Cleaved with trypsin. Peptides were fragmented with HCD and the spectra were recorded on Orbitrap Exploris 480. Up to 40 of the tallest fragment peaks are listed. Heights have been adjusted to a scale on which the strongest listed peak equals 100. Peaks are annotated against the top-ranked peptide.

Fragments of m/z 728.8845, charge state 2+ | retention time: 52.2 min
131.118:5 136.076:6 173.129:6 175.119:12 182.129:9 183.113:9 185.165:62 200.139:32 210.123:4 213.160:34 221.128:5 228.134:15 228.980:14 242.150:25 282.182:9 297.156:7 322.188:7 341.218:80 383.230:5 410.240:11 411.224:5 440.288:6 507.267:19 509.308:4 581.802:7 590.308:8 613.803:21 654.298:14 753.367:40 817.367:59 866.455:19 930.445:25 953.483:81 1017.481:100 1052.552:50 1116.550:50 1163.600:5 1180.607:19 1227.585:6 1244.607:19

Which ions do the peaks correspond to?
175.119 (y1), 322.188 (y2), 507.267 (y4), 654.298 (y5), 817.367 (y6), 930.445 (y7), 1017.481 (y8), 1116.550 (y9), 1244.607 (y10), 213.160 (b2), 341.218 (b3), 440.288 (b4), 590.308 (y5-CH4SO), 753.367 (y6-CH4SO), 866.455 (y7-CH4SO), 953.483 (y8-CH4SO), 1052.552 (y9-CH4SO), 1180.607 (y10-CH4SO), 1227.585 (y10-NH3), 613.803 (y10-H2O++), 509.308 (b5-H2O), 185.165 (a2), 200.139 (int QV-CO), 228.134 (int QV), 242.150 (int LQ), 136.076 (imm. Y)

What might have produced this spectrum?
VLQVSIYM(ox)GQFR (near certain, 99%)

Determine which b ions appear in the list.
b2, b3 and b4.